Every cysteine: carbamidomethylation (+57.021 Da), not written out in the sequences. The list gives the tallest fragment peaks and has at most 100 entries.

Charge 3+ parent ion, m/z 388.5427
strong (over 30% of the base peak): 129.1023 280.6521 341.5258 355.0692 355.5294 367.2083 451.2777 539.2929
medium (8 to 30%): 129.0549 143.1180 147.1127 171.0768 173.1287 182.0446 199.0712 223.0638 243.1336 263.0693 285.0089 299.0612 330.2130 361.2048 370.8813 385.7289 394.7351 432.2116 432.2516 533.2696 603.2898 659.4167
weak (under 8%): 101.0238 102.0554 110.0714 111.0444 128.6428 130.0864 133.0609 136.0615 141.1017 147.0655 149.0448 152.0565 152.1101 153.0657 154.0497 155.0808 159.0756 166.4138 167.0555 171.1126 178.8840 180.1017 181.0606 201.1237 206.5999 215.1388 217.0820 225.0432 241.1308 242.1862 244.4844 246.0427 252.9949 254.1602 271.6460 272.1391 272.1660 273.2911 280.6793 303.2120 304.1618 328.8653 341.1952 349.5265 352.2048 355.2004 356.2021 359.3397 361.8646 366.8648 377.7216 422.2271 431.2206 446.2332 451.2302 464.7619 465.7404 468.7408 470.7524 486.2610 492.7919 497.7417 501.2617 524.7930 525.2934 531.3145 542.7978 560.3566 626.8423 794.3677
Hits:
#1 DM[+15.9949]LEVKERK (fairly high, 90%)
Modified residues: oxidation on M2
Formula: C48H86N14O17S
Calculated monoisotopic mass: 1162.6016 Da
Explained intensity: 28%
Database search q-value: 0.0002
Source protein: ERC protein 2 (ERC2, O15083)
Precursor neutral mass: 1162.606 Da
Order not shown by the fragments: none
Annotated peaks: 102.0554 immonium E | 129.1023 y1-H2O | 130.0864 y1-NH3 | 147.1127 y1 | 152.1101 y2^2 | 199.0712 b2-CH4SO | 263.0693 b2 | 272.1660 y4-NH3^2 | 280.6793 y4^2 | 303.2120 y2 | 330.2130 y5^2 | 367.2083 prec-CH4SO^3 | 385.7289 y6-H2O^2 | 394.7351 y6^2 | 432.2516 y3 | 451.2777 y7^2 | 492.7919 y8-CH4SO^2 | 524.7930 y8^2 | 525.2934 y8^2 13C | 560.3566 y4 | 659.4167 y5

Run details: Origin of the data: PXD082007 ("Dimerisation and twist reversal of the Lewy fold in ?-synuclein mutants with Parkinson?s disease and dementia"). The analysed material came from Homo sapiens. Recorded for this sample: material: brain; extract: sarkosyl-insoluble fraction; method: label-free LC-MS/MS, Q Exactive Plus. The protein sample was treated with trypsin for digestion. The spectra were recorded with HCD fragmentation.